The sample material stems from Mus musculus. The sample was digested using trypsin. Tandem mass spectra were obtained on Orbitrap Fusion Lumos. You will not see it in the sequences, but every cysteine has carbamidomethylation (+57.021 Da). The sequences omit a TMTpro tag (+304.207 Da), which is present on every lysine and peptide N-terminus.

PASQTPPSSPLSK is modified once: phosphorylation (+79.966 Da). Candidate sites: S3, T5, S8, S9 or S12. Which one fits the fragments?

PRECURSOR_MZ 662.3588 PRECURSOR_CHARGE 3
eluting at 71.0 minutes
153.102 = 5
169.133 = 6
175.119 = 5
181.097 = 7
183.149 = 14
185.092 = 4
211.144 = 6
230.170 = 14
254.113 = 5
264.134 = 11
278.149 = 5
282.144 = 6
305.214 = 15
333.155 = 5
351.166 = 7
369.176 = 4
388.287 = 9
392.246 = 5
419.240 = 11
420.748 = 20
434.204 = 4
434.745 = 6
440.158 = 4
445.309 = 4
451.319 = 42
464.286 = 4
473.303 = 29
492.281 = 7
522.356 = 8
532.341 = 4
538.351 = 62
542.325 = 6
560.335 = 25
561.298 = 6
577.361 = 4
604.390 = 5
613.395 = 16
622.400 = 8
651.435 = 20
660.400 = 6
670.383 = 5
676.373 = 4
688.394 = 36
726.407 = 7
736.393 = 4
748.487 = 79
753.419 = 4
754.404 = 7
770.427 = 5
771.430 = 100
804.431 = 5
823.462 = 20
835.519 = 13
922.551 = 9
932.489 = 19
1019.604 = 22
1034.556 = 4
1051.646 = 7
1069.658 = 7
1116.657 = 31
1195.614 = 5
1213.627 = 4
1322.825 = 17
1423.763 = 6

The modified site is T5, giving PASQT(ph)PPSSPLSK. For b_3 at 560.335 and b_4 at 688.394, T5 gives a match and placement on S3 gives none. Looking at y_6 at 922.551, y_7 at 1019.604 and y_8 at 1116.657, the match is with T5, not with S8. Localization to T5 is in line with y_5 at 835.519, y_7 at 1019.604 and y_8 at 1116.657; localization to S9 is not.

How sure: 99%
Ion assignments: 183.149 is int. PL-CO; 185.092 is int. PS; 211.144 is int. PL; 264.134 is int. PPS-H2O; 282.144 is int. PPS; 305.214 is whole tag; 369.176 is int. PPSS; 445.309 is a_2; 451.319 is y_1; 473.303 is b_2; 532.341 is a_3; 538.351 is y_2; 542.325 is b_3-H2O; 560.335 is b_3; 651.435 is y_3; 660.400 is a_4; 670.383 is b_4-H2O; 688.394 is b_4; 748.487 is y_4; 771.430 is b_5-H3PO4; 835.519 is y_5; 922.551 is y_6; 1019.604 is y_7; 1116.657 is y_8